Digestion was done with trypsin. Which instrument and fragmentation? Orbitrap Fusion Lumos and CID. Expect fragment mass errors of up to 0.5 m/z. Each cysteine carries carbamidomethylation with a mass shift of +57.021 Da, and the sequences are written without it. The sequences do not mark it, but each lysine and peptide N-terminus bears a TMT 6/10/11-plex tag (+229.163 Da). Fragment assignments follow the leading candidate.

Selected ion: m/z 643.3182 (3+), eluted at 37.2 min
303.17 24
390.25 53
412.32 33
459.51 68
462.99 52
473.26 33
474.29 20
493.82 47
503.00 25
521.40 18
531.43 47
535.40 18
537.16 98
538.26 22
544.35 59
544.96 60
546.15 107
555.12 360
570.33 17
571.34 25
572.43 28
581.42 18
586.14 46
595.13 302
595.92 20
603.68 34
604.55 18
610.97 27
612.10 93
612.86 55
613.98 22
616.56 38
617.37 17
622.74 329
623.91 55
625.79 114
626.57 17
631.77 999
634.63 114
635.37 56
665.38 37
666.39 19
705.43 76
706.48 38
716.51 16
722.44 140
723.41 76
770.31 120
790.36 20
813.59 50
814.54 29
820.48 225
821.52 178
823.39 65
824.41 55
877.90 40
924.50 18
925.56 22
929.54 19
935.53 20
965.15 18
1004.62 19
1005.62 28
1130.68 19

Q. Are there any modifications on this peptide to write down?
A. Yep: oxidation on M13.

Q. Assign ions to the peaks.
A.
| m/z | ion |
|---|---|
| 303.17 | y3 +GAR |
| 390.25 | y4 +S |
| 537.16 | y5 +M(+15.99) |
| 665.38 | y6 +Q |
| 722.44 | y7 +G |
| 823.39 | y8 +T |
| 412.32 | y8²⁺ |
| 924.50 | y9 +T |
| 462.99 | y9²⁺ |
| 555.12 | y11²⁺ +PS |
| 612.10 | y12²⁺ +D |
| 705.43 | b5 |
| 820.48 | b6 +D |
| 770.31 | b13²⁺ |
| 813.59 | b14²⁺ +S |
| 493.82 | b8-H2O²⁺ |
| 544.35 | b9-H2O²⁺ |
| 595.13 | b10-H2O²⁺ |
| 546.15 | y11-H2O²⁺ or y11-NH3²⁺ |
| 538.26 | y5 isotope |
| 666.39 | y6 isotope |
| 706.48 | b5 isotope |
| 723.41 | y7 isotope |

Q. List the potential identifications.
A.
  AYGLADPSTTGQM(+15.99)SGAR (confidence 99%)